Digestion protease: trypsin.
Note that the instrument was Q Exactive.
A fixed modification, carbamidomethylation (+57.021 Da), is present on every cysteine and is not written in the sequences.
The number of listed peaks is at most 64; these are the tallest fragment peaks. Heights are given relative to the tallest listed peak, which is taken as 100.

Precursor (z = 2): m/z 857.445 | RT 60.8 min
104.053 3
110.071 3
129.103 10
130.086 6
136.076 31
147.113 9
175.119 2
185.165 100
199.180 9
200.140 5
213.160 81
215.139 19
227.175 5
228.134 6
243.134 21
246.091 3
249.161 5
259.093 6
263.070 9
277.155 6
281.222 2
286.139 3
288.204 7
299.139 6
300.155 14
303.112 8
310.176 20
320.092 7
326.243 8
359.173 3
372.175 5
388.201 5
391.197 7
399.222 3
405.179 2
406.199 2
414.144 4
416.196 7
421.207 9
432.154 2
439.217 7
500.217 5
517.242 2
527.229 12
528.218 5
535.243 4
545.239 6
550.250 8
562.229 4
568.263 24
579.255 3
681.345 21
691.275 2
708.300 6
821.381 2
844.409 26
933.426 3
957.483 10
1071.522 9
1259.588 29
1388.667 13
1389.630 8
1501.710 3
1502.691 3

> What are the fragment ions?
imm. M 104.053, y_1-H2O 129.103, y_1-NH3 130.086, imm. Y 136.076, y_1 147.113, a_2 185.165, internal II-CO 199.180, internal NL-CO 200.140, b_2 213.160, internal IE-CO 215.139, internal II 227.175, internal NL 228.134, internal IE 243.134, internal MN 246.091, internal LY-CO 249.161, internal EE 259.093, internal LY 277.155, internal IEG 300.155, internal GMN 303.112, y_2 310.176, b_3 326.243, internal MNL 359.173, internal IEE 372.175, internal NLY 391.197, internal YIE 406.199, internal GMNL 416.196, y_3-H2O 421.207, internal EGMN 432.154, y_3 439.217, internal YIEE 535.243, y_4-H2O 550.250, y_4 568.263, y_5 681.345, y_6 844.409, y_7 957.483, y_8 1071.522, y_10 1259.588, y_12 1501.710

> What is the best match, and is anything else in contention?
VIIEGMNLYIEEYK
Posterior probability: 99%

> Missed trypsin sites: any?
No missed cleavages.